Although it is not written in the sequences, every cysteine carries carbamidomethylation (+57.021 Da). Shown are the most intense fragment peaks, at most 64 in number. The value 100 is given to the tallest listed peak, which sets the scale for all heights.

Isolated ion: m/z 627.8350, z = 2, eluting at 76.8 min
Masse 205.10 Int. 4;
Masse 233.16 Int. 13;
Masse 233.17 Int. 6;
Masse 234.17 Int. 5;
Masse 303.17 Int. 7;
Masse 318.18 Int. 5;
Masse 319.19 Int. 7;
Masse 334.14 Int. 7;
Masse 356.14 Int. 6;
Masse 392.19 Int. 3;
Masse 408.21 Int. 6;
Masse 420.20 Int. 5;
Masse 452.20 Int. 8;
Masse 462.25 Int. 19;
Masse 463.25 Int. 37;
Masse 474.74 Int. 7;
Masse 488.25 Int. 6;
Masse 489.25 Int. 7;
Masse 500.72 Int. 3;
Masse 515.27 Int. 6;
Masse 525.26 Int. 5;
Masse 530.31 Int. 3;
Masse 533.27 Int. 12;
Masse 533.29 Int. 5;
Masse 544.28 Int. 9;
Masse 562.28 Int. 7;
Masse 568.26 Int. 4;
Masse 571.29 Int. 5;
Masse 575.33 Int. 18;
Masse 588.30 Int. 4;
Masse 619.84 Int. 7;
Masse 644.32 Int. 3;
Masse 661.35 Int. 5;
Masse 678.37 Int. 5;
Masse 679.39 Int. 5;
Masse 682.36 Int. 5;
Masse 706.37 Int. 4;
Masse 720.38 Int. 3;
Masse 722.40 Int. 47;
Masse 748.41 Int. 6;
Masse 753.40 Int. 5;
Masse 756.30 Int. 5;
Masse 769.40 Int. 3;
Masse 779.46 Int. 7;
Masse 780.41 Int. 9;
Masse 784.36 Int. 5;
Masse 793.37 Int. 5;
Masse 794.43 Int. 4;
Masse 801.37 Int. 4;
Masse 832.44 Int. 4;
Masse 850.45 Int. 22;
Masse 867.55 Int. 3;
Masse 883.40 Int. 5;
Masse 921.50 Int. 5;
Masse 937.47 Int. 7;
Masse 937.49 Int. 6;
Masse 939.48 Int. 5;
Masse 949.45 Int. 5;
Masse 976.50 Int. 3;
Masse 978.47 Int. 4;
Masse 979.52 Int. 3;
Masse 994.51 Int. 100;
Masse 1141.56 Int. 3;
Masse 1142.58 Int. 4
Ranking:
  LFGSQFLTWR - very high
Modifications: none
Molecular formula: C61H87N15O14
Bonds covered: 7 of 9
Precursor neutral mass: 1253.655 Da
Cleavage: one end was not made by the enzyme
Assignments: {"a2": 233.17, "b3": 318.18, "y3": 462.25, "y8-NH3²⁺": 489.25, "b5-H2O": 515.27, "b5": 533.27, "y9-H2O²⁺": 562.28, "y9²⁺": 571.29, "y4": 575.33, "y5": 722.40, "y6-H2O": 832.44, "y6": 850.45, "y7": 937.49, "y8-H2O": 976.50, "y8": 994.51, "y9": 1141.56}

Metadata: Taxon: Flavobacterium johnsoniae. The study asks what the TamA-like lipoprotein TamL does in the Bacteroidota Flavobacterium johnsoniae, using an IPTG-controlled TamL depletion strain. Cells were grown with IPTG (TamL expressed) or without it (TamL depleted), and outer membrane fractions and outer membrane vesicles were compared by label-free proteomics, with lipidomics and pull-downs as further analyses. Proteolytic enzyme: trypsin. Spectra were acquired on timsTOF Pro.